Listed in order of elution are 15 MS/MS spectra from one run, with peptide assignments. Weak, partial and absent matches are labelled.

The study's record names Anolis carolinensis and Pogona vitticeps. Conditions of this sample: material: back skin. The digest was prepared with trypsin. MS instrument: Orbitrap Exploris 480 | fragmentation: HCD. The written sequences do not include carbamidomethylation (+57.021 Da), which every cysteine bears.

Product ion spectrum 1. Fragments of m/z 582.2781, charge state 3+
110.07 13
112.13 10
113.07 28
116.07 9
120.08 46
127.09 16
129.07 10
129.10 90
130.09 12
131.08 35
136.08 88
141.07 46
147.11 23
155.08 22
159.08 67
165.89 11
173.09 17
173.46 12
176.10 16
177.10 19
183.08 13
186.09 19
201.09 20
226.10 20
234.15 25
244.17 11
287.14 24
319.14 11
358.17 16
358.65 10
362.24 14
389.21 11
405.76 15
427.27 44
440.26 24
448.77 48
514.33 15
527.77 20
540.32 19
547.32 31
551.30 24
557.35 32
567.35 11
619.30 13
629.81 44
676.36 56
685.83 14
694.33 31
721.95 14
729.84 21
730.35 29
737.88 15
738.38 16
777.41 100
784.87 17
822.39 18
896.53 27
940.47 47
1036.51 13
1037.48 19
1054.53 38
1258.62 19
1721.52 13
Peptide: TGQAEGFNYTEANKSK - firm
Modified residues: none
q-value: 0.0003
Species: Pogona vitticeps
Peak annotations: 120.08 imm. F, 129.10 y1-H2O, 130.09 y1-NH3, 131.08 a2, 136.08 imm. Y, 141.07 b2-H2O, 147.11 y1, 159.08 b2, 173.09 internal AE-CO, 183.08 internal AE-H2O, 186.09 internal GQ, 201.09 internal AE, 234.15 y2, 287.14 b3, 319.14 internal GFN, 358.17 b4, 362.24 y3, 389.21 y7^2, 527.77 y9^2, 547.32 y5, 629.81 y11^2, 676.36 y6, 694.33 y12^2, 729.84 y13^2, 730.35 y13^2 13C, 777.41 y7, 784.87 y14-H2O^2, 822.39 y15^2, 940.47 y8, 1036.51 y9-H2O, 1037.48 y9-NH3, 1054.53 y9, 1258.62 y11

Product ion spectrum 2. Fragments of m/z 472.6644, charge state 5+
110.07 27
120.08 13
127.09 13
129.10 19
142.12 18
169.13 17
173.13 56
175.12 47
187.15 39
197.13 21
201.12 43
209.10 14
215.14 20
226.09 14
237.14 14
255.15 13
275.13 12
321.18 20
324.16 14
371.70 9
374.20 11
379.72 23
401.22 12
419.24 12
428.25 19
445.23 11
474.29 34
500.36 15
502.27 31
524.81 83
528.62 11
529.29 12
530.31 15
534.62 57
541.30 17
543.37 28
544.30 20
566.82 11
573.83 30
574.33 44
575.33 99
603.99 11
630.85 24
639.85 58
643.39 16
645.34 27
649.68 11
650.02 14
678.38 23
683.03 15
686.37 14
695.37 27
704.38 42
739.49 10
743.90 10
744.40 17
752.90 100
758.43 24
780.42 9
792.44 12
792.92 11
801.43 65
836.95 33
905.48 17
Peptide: LTVVHHAPPEETTLRPMFKR - firm
Modified residues: none
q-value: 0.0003
Species: Pogona vitticeps
Peak annotations: 110.07 imm. H, 120.08 imm. F, 173.13 internal TV-CO, 175.12 y1, 187.15 a2, 197.13 b2-H2O, 201.12 internal TV, 209.10 internal HA, 215.14 b2, 237.14 internal VH, 275.13 internal HH, 324.16 internal PPE, 374.20 internal VHH, 379.72 b7^2, 419.24 b8-H2O^2, 428.25 b8^2, 445.23 internal VHHA, 474.29 y7^2, 502.27 y12^3, 524.81 y8^2, 534.62 y13^3, 541.30 b10^2, 566.82 y9-NH3^2, 575.33 y9^2, 603.99 y15^3, 630.85 y10-H2O^2, 639.85 y10^2, 649.68 y16^3, 650.02 y16^3 13C, 678.38 y5, 686.37 b18^3, 695.37 y11-H2O^2, 704.38 y11^2, 743.90 y12-H2O^2, 744.40 y12-H2O^2 13C, 752.90 y12^2, 758.43 b7, 792.44 y13-H2O^2, 792.92 y13-NH3^2, 801.43 y13^2, 836.95 y14^2, 905.48 y15^2

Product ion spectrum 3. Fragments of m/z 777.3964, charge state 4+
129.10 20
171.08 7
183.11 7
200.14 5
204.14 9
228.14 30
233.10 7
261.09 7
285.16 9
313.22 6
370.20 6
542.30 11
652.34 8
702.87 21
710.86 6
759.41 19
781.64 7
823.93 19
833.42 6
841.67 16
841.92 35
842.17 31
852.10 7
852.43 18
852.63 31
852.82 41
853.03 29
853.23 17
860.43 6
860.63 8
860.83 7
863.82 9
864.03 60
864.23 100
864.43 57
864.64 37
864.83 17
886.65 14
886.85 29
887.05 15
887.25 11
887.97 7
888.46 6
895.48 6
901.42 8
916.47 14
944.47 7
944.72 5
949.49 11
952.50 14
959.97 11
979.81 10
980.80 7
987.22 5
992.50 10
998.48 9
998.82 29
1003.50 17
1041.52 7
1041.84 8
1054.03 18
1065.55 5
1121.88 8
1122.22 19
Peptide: MEEVRQQVTSSGQEITSSNQQVSELRR - good
Modified residues: none
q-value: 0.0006
Species: Pogona vitticeps
Peak annotations: 233.10 a2, 261.09 b2, 652.34 y11^2, 702.87 y12^2, 759.41 y13^2, 823.93 y14^2, 901.42 b7, 916.47 y16^2, 949.49 y25^3, 992.50 y26^3, 1003.50 y18^2, 1054.03 y19^2

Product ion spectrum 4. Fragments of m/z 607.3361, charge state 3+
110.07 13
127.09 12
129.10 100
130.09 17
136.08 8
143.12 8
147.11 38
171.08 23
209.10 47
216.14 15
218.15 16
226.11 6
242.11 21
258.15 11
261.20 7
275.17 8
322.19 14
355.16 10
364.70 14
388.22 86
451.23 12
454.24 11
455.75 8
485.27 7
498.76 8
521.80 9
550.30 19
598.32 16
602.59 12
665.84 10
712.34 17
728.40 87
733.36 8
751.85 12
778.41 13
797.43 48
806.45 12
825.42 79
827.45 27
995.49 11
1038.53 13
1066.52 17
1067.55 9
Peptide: AHLEVLDSKVPEQVQK - firm
Modified residues: none
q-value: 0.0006
Species: Pogona vitticeps
Peak annotations: 110.07 imm. H, 129.10 y1-H2O, 130.09 y1-NH3, 147.11 y1, 209.10 b2, 258.15 y2-NH3, 275.17 y2, 322.19 b3, 355.16 internal PEQ, 364.70 y6^2, 451.23 b4, 485.27 y4-NH3, 521.80 y9^2, 550.30 b5, 728.40 y6, 778.41 b7, 806.45 y14^2

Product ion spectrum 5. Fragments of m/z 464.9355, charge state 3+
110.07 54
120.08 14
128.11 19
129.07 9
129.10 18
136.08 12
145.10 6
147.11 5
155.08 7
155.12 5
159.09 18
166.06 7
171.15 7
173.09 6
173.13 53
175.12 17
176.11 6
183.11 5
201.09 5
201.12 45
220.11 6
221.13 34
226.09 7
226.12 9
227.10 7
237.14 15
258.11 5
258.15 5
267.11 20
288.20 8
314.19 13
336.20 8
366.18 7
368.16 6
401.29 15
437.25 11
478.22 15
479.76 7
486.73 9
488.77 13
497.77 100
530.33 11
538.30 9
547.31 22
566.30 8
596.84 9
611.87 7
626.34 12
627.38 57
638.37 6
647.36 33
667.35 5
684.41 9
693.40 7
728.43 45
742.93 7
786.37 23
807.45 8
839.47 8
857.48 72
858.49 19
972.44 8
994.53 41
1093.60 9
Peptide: VTVVHETPEILR - firm
Modified residues: none
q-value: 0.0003
Species: Pogona vitticeps
Peak annotations: 110.07 imm. H, 173.13 a2, 175.12 y1, 183.11 b2-H2O, 201.12 b2, 227.10 internal PE, 237.14 internal VH, 267.11 internal HE, 288.20 y2, 314.19 y5^2, 336.20 internal VVH, 366.18 internal VHE, 368.16 internal HET, 401.29 y3, 437.25 internal TVVH, 488.77 y8-H2O^2, 497.77 y8^2, 530.33 y4, 538.30 y9-H2O^2, 547.31 y9^2, 596.84 y10^2, 627.38 y5, 638.37 y11-H2O^2, 647.36 y11^2, 728.43 y6, 839.47 y7-H2O, 857.48 y7, 994.53 y8, 1093.60 y9

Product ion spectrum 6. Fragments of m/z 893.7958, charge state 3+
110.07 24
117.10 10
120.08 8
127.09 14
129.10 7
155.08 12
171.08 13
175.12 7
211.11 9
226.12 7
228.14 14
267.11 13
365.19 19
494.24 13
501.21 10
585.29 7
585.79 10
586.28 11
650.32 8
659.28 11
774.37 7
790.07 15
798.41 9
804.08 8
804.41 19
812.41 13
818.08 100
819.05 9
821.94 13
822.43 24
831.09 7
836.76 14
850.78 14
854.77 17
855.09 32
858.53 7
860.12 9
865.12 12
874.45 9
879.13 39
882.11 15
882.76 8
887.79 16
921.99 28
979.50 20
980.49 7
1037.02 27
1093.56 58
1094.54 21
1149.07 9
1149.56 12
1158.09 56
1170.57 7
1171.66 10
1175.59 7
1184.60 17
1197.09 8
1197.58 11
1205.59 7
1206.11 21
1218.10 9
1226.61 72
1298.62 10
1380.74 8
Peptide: VQHELDDAEERADIAETQVNKLR - good
Modified residues: none
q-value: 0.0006
Peak annotations: 110.07 imm. H, 175.12 y1, 211.11 b2-NH3, 228.14 b2, 365.19 b3, 494.24 b4, 818.08 y21^3, 858.53 y7, 887.79 prec-H2O^3, 921.99 y16^2, 979.50 y17^2, 1037.02 y18^2, 1093.56 y19^2, 1149.07 y20-H2O^2, 1149.56 y20-NH3^2, 1158.09 y20^2, 1218.10 y21-NH3^2, 1226.61 y21^2

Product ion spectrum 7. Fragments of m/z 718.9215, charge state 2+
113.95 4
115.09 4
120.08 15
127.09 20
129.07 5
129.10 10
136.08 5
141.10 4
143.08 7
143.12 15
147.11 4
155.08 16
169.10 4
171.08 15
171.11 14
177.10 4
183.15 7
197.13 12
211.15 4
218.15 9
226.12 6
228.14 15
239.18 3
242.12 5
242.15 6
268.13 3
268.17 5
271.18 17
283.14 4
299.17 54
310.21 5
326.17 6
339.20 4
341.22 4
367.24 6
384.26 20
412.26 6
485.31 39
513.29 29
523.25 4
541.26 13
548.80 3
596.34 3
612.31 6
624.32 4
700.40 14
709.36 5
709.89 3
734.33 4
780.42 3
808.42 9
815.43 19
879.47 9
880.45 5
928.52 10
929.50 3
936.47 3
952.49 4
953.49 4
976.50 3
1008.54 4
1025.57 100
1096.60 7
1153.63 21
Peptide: IGIGAPLDSQPAVAK - good
Modified residues: none
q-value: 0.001
Species: Pogona vitticeps
Peak annotations: 129.07 internal GA, 129.10 y1-H2O, 141.10 internal AP-CO, 143.12 a2, 147.11 y1, 169.10 internal AP, 171.11 b2, 183.15 internal PL-CO, 211.15 internal PL, 218.15 y2, 226.12 internal QP, 228.14 internal GIG, 242.15 internal IGA, 268.17 internal PAV, 299.17 internal GIGA, 326.17 internal PLD, 339.20 internal IGAP, 341.22 b4, 384.26 a5, 412.26 b5, 485.31 y5, 513.29 y10^2, 541.26 internal PLDSQ, 548.80 y11^2, 596.34 y6-NH3, 700.40 y7, 815.43 y8, 928.52 y9, 1008.54 y10-NH3, 1025.57 y10, 1096.60 y11, 1153.63 y12

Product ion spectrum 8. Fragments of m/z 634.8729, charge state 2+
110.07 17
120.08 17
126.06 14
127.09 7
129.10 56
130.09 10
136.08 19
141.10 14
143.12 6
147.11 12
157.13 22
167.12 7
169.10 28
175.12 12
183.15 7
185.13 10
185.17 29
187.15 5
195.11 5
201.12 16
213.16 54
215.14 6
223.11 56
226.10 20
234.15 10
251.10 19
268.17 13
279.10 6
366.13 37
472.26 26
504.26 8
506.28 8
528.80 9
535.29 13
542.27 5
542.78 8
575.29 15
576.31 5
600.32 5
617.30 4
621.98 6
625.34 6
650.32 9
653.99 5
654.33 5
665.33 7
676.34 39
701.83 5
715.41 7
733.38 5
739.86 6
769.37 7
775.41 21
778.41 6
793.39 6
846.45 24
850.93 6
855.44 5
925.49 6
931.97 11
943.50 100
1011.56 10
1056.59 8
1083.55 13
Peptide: LVIPAVTAANSGR - firm
Modified residues: none
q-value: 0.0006
Species: Pogona vitticeps
Peak annotations: 175.12 y1, 185.17 a2, 213.16 b2, 268.17 internal PAV, 472.26 y10^2, 504.26 y5, 528.80 y11^2, 575.29 y6, 676.34 y7, 775.41 y8, 846.45 y9, 925.49 y10-H2O, 943.50 y10, 1056.59 y11
Probably co-isolated: AITGFKDPFSGK [z=2] - 147.11 y1, 185.13 b2, 535.29 y5, 650.32 y6, 778.41 y7, 1083.55 y10

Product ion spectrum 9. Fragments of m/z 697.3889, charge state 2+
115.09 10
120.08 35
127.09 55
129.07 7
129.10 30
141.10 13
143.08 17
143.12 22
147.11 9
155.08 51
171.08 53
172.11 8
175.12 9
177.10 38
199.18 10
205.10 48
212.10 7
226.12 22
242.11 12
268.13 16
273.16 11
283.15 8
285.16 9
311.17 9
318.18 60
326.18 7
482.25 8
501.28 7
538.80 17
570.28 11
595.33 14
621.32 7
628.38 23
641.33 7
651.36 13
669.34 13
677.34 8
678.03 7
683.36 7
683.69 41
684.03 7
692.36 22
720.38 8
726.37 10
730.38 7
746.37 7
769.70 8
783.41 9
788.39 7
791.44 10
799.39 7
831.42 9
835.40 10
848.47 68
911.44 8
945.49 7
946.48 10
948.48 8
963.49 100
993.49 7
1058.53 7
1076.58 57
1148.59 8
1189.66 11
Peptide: GFLIDGYPREVK - good
Modified residues: none
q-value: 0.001
Species: Pogona vitticeps
Peak annotations: 120.08 imm. F, 129.10 y1-H2O, 147.11 y1, 177.10 a2, 205.10 b2, 318.18 b3, 482.25 y8^2, 538.80 y9^2, 595.33 y10^2, 628.38 y5, 791.44 y6, 848.47 y7, 945.49 y8-H2O, 946.48 y8-NH3, 963.49 y8, 1076.58 y9, 1148.59 b10, 1189.66 y10

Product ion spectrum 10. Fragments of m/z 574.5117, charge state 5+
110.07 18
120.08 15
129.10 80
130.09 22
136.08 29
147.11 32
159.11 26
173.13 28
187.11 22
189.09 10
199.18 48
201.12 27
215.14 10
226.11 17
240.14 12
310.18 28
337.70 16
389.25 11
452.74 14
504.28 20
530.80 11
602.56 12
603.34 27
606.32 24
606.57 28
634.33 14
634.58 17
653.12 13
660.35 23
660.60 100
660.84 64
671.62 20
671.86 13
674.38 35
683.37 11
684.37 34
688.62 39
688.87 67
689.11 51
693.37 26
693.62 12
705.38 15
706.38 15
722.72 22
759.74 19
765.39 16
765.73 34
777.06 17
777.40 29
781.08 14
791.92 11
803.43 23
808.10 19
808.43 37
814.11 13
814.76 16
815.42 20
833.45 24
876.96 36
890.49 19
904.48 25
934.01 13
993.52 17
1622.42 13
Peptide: VSLEVSHDLHKHLADLGLTEAVDKNK - good
Modified residues: none
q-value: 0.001
Species: Pogona vitticeps
Peak annotations: 110.07 imm. H, 129.10 y1-H2O, 130.09 y1-NH3, 147.11 y1, 159.11 a2, 187.11 b2, 337.70 y6^2, 389.25 y3, 452.74 y8^2, 504.28 y4, 603.34 y5, 674.38 y6, 706.38 y19^3, 781.08 y21^3, 803.43 y7, 814.11 y22^3, 904.48 y8

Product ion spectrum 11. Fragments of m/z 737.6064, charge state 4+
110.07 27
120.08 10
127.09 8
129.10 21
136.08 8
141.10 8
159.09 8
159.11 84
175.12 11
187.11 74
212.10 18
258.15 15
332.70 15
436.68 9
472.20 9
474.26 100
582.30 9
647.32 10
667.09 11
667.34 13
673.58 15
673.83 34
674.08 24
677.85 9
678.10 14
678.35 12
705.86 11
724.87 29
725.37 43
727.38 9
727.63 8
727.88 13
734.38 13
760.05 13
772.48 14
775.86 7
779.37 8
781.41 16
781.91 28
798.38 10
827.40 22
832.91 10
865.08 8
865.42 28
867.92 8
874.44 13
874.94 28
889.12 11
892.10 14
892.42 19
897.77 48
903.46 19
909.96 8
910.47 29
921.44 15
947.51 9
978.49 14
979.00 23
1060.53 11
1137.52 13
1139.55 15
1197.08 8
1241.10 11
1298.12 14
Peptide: SVAPNSDGTYHAWLGVETDPADRGLYR - good
Modified residues: none
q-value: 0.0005
Species: Pogona vitticeps
Peak annotations: 110.07 imm. H, 136.08 imm. Y, 159.09 imm. W, 159.11 a2, 175.12 y1, 187.11 b2, 258.15 b3, 332.70 y5^2, 474.26 y8^2, 582.30 y10^2, 724.87 y13^2, 725.37 y13^2 13C, 781.41 y14^2, 781.91 y14^2 13C, 865.08 y23^3, 874.44 y15^2, 909.96 y16^2, 947.51 y8, 978.49 y17^2

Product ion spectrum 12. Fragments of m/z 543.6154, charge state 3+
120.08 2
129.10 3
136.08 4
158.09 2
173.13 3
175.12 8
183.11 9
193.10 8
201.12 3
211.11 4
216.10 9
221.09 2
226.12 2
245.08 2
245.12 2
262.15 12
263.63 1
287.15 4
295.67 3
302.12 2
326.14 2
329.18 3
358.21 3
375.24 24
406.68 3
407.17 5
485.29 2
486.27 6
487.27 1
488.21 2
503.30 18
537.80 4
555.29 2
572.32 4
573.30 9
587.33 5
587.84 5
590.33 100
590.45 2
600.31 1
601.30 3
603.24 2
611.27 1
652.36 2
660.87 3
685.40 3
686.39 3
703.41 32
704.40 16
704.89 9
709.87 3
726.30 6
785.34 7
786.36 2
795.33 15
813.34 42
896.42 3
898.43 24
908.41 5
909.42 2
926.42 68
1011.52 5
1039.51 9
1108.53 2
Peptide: [-17.0265]-QVDERDSLISQLSR - firm
Modified residues: cyclisation to pyroglutamate on the N-terminus
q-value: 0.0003
Species: Pogona vitticeps
Peak annotations: 158.09 y1-NH3, 173.13 internal SL-CO, 175.12 y1, 183.11 a2, 193.10 b2-H2O, 201.12 internal SL, 211.11 b2, 216.10 internal SQ, 245.08 internal DE, 245.12 y2-NH3, 262.15 y2, 287.15 y5-NH3^2, 295.67 y5^2, 326.14 b3, 329.18 internal ISQ, 358.21 y3-NH3, 375.24 y3, 407.17 b7^2, 485.29 y4-H2O, 486.27 y4-NH3, 488.21 internal ERDS, 503.30 y4, 572.32 y5-H2O, 573.30 y5-NH3, 590.33 y5, 652.36 y11^2, 685.40 y6-H2O, 686.39 y6-NH3, 703.41 y6, 709.87 y12^2, 726.30 b6, 785.34 a7, 795.33 b7-H2O, 813.34 b7, 898.43 a8, 908.41 b8-H2O, 926.42 b8, 1039.51 b9, 1108.53 b10-H2O

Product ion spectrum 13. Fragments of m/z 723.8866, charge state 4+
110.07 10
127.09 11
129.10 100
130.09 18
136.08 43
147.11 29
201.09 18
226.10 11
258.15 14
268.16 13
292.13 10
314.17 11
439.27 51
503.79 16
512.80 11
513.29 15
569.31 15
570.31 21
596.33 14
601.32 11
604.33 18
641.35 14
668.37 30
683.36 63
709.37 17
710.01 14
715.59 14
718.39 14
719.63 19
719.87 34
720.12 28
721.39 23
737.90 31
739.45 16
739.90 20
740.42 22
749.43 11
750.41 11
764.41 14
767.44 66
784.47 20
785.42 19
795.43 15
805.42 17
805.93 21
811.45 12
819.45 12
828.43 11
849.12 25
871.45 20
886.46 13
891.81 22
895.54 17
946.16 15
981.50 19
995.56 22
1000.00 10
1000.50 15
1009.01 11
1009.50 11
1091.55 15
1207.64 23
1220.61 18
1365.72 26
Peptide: ESRPVVVKEQMMLPEFDLRGIYQK - good
Modified residues: none
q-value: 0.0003
Peak annotations: 129.10 y1-H2O, 130.09 y1-NH3, 136.08 imm. Y, 147.11 y1, 258.15 y2-NH3, 292.13 internal YQ, 439.27 y7^2, 503.79 b9-H2O^2, 512.80 b9^2, 569.31 b5, 570.31 y9^2, 668.37 b6, 683.36 y11^2, 709.37 y17^3, 719.63 prec-NH3^4, 739.45 a7, 739.90 y12^2, 749.43 b7-H2O, 750.41 b7-NH3, 764.41 b13^2, 767.44 b7, 805.42 y13^2, 805.93 y13^2 13C, 895.54 b8, 1000.00 b17-NH3^2, 1000.50 b17-NH3^2 13C, 1365.72 y11

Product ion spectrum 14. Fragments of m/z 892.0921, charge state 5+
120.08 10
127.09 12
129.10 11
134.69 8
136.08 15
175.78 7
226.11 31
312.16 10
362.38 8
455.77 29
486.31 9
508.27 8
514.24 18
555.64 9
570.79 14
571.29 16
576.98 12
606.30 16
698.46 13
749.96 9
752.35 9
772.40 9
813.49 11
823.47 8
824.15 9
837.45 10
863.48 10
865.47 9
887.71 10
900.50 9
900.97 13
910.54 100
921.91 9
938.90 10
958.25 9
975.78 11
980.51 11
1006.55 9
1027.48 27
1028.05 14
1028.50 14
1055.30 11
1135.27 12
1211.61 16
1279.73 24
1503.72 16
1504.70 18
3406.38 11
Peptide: NADRAELEQIAYEPSLVFSPTEFRTVALTAILPDVITPIR - tentative
Peak annotations: 120.08 imm. F, 136.08 imm. Y, 312.16 internal PDV, 455.77 y8^2, 486.31 y4, 514.24 b9^2, 570.79 b10^2, 571.29 b10^2 13C, 606.30 b11^2, 698.46 y6, 752.35 b13^2, 813.49 y7, 910.54 y8, 1027.48 b9, 1211.61 b11, 1503.72 b13

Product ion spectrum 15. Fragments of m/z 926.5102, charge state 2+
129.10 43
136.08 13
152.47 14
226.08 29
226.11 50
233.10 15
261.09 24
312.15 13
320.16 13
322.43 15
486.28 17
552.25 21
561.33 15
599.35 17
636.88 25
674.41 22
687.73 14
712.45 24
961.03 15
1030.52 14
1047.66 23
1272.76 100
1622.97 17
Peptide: MEYGVPQFIILLTAEK - good
Modified residues: none
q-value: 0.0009
Species: Pogona vitticeps
Peak annotations: 129.10 y1-H2O, 136.08 imm. Y, 233.10 a2, 261.09 b2, 320.16 internal YGV, 486.28 internal PQFI, 561.33 y5, 599.35 internal PQFII, 636.88 y11^2, 674.41 y6, 1047.66 y9, 1272.76 y11